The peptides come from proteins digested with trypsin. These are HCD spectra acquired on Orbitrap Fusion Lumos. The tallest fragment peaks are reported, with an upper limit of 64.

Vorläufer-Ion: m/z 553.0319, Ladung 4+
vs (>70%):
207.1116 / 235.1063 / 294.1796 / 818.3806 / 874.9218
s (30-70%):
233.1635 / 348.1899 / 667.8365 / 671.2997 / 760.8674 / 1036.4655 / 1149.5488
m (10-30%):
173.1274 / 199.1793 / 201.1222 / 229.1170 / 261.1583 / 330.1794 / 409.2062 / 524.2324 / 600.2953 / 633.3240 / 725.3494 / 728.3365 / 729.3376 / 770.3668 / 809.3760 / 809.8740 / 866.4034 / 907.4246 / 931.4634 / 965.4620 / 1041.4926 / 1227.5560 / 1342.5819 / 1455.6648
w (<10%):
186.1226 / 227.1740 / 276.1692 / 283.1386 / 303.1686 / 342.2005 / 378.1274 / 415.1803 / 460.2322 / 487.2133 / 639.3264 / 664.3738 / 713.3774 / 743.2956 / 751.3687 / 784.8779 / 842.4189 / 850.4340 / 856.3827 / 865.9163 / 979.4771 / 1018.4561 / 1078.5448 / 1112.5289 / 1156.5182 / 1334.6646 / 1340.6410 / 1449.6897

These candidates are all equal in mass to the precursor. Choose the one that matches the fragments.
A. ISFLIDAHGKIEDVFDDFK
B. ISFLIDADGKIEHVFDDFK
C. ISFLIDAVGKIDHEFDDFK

Candidate B, ISFLIDADGKIEHVFDDFK. Ion matches (b and y): 14 for A, 19 for B and 13 for C.

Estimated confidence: confident, 99%
Matched peaks: 173.13 = a2, 186.12 = internal GK, 199.18 = internal LI-CO, 201.12 = b2, 207.11 = internal SF-CO, 227.17 = internal LI, 229.12 = internal ID, 233.16 = internal FL-CO, 235.11 = internal SF, 261.16 = internal FL, 276.17 = y2-H2O, 294.18 = y2, 330.18 = b3-H2O, 342.20 = internal LID, 348.19 = b3, 378.13 = internal FDD, 409.21 = y3, 415.18 = internal IDAD, 524.23 = y4, 639.33 = y10 2+, 667.84 = y11 2+, 671.30 = y5, 725.35 = y12 2+, 760.87 = y13 2+, 770.37 = y6, 809.38 = y14-H2O 2+, 809.87 = y14-NH3 2+, 818.38 = y14 2+, 865.92 = y15-H2O 2+, 866.40 = y15-NH3 2+, 874.92 = y15 2+, 907.42 = y7, 931.46 = y16 2+, 1018.46 = y8-H2O, 1036.47 = y8, 1149.55 = y9, 1334.66 = y11, 1449.69 = y12